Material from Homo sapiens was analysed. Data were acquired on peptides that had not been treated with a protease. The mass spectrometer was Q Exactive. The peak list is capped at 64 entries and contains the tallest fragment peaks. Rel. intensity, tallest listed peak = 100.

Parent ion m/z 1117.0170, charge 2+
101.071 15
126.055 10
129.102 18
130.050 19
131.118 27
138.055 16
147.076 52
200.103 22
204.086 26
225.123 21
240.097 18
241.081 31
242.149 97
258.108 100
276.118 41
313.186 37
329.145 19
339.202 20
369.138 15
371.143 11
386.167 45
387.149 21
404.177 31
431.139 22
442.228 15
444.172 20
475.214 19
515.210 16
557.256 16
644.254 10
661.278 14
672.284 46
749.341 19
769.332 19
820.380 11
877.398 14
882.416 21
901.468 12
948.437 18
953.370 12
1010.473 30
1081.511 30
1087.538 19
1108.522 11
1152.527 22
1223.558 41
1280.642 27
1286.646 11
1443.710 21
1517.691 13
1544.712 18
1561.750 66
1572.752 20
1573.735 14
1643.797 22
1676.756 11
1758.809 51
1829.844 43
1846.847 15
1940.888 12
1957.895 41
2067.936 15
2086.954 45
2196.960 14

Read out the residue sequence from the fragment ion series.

For the precursor at m/z 1117.0170 in charge state 2+, the neutral mass is 2232.019 Da.

y series, C-terminal end first, starting from the mass of water plus a proton (19.018):
y1 147.076: +128.058 = Q
y2 276.118: +129.042 = E
y3 404.177: +128.059 = Q
y4 475.214: +71.037 = A
y 661.278: +186.064 = maybe W, or A + D, or E + G; order not shown
y 953.370: +292.092 = maybe E + Y; order not shown
y 1223.558: +270.188 = unidentified residues
y 1561.750: +338.192 = unidentified residues
Difference between MH+ and the last y ion: 671.28 = unidentified residues

The b ladder begins at 1.007 (a proton) and is read from the N-terminus:
b2 242.149: +241.142 = maybe L/I + Q; order not shown
b3 313.186: +71.037 = A
b4 442.228: +129.042 = E
b5 557.256: +115.028 = D
b6 672.284: +115.028 = D
b7 769.332: +97.048 = P
b8 882.416: +113.084 = L/I
b9 1010.473: +128.057 = Q
b10 1081.511: +71.038 = A
b12 1280.642: +199.131 = maybe A + K; order not shown
b13 1443.710: +163.068 = Y
b14 1572.752: +129.042 = E
b15 1643.797: +71.045 = A
b16 1758.809: +115.012 = D
b17 1829.844: +71.035 = A
b18 1957.895: +128.051 = Q
b19 2086.954: +129.059 = E
Last b -> MH+ - H2O (whole peptide): 128.06 = Q

The steps fix {241.142}AEDDPLQA{199.131}YEADAQEQ, where a mass stands for residues that they leave open. I and L are not distinguished.

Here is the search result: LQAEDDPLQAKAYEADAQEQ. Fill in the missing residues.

The gap of 241.142 is LQ, calculated 241.143.
The gap of 199.131 is KA, calculated 199.132.
Calculated mass 2232.018 Da; observed 2232.019 Da.

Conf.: 99%
Identified fragments: imm. Q (101.071), y1-NH3 (130.050), y1 (147.076), int QA (200.103), b2-NH3 (225.123), b2 (242.149), y2-H2O (258.108), y2 (276.118), b3 (313.186), int QAE (329.145), int PLQ (339.202), y3-H2O (386.167), y3-NH3 (387.149), y3 (404.177), int AEDD (431.139), b4 (442.228), int QAED (444.172), y4 (475.214), b5 (557.256), y6-NH3 (644.254), y6 (661.278), b6 (672.284), b7 (769.332), b8 (882.416), y8 (953.370), b9 (1010.473), b10 (1081.511), y10 (1152.527), y11 (1223.558), b12 (1280.642), b13 (1443.710), y14-NH3 (1544.712), y14 (1561.750), b14 (1572.752), b15 (1643.797), y15 (1676.756), b16 (1758.809), b17 (1829.844), b18-NH3 (1940.888), b18 (1957.895), b19 (2086.954)